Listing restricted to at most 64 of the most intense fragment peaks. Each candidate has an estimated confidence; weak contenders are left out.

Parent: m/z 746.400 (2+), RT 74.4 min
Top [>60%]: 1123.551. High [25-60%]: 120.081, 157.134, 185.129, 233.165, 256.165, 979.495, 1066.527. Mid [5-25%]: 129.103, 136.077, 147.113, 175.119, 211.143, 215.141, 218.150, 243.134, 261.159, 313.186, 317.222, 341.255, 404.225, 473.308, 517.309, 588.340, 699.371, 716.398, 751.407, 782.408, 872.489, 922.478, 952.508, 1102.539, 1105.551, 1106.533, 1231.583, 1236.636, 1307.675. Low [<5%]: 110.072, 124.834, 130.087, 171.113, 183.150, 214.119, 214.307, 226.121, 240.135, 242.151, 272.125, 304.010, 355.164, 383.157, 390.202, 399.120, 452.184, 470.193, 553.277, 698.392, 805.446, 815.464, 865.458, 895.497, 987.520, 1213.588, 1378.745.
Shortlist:
1. IAAIGSGGNYALSAAR | 99%
Mods: none | Molecular formula: C64H106N20O21 | Theoretical neutral mass: 1490.7841 Da | Explained intensity: 55% | Backbone bonds with an ion: 11 of 15 | Observed mass: 1490.785 Da | Stretches of unproven order: I1-A2, Y10-A11, S13-A15
Ions assigned: [(175.119, "y1"), (404.225, "y4"), (517.309, "y5"), (751.407, "y7"), (865.458, "y8"), (922.478, "y9"), (979.495, "y10"), (1066.527, "y11"), (1123.551, "y12"), (1236.636, "y13"), (1307.675, "y14"), (185.129, "b2"), (256.165, "b3"), (1106.533, "y12-NH3"), (553.277, "y12-H2O^2"), (157.134, "a2"), (171.113, "IG internal"), (242.151, "AIG internal"), (313.186, "AAIG internal"), (136.077, "imm Y")]

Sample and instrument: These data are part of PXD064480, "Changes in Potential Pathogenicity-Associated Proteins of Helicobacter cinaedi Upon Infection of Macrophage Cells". In terms of species, the sample is from Helicobacter cinaedi CCUG 18818 = ATCC BAA-847. Sample details: strain: ATCC BAA-847. The peptides result from digestion with trypsin. The spectra were recorded on Q Exactive HF.